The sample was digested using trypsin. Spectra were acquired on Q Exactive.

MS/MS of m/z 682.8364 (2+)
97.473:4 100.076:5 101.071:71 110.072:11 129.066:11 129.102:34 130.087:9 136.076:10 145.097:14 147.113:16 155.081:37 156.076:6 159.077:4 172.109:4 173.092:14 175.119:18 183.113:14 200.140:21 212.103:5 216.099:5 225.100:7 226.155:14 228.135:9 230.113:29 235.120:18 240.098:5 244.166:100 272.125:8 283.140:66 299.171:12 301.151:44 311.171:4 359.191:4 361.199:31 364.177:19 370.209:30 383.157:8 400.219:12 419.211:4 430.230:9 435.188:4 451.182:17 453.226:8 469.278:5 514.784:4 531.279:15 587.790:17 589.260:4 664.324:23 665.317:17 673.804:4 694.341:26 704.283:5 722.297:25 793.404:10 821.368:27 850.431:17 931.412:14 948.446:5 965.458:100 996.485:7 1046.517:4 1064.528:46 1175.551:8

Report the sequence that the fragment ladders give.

The precursor at m/z 682.8364 with charge 2+ has a neutral mass of 1363.658 Da.

We read the y series from the C-terminus, starting from water plus a proton (19.018):
y1 147.113: +128.095 = K
y2 244.166: +97.053 = P
y3 359.191: +115.025 = D
y4 430.230: +71.039 = A
y5 531.279: +101.049 = T
y6 694.341: +163.062 = Y
y7 793.404: +99.063 = V
y8 850.431: +57.027 = G
y9 965.458: +115.027 = D
y10 1064.528: +99.070 = V
Beyond the last y ion, up to the whole peptide (MH+): 300.14 = a gap consistent with H + Y, or N + W

Start at 1.007 (a proton) and follow the b series from the N-terminus:
b2 173.092: +172.085 = a gap consistent with A + T
b3 301.151: +128.059 = Q
b4 400.219: +99.068 = V

Together the steps give [172.085]QVDGVYTADPK, with each open stretch written as its mass.

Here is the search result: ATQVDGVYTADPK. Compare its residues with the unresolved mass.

172.085: AT, 172.085 by calculation
Total: 1363.662 Da calculated, 1363.658 Da from the precursor.

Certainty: very strong, 99%
Ions assigned: 147.113: y1, 244.166: y2, 359.191: y3, 430.230: y4, 531.279: y5, 694.341: y6, 793.404: y7, 850.431: y8, 965.458: y9, 1064.528: y10, 173.092: b2, 301.151: b3, 400.219: b4, 129.102: y1-H2O, 130.087: y1-NH3, 226.155: y2-H2O, 1046.517: y10-H2O, 1175.551: y11-NH3, 587.790: y11-H2O++, 155.081: b2-H2O, 283.140: b3-H2O, 145.097: a2, 200.140: internal QV-CO, 212.103: internal TQ-H2O, 228.135: internal QV, 230.113: internal TQ, 272.125: internal VDG, 435.188: internal DGVY, 451.182: internal YTAD, 101.071: imm(Q), 136.076: imm(Y)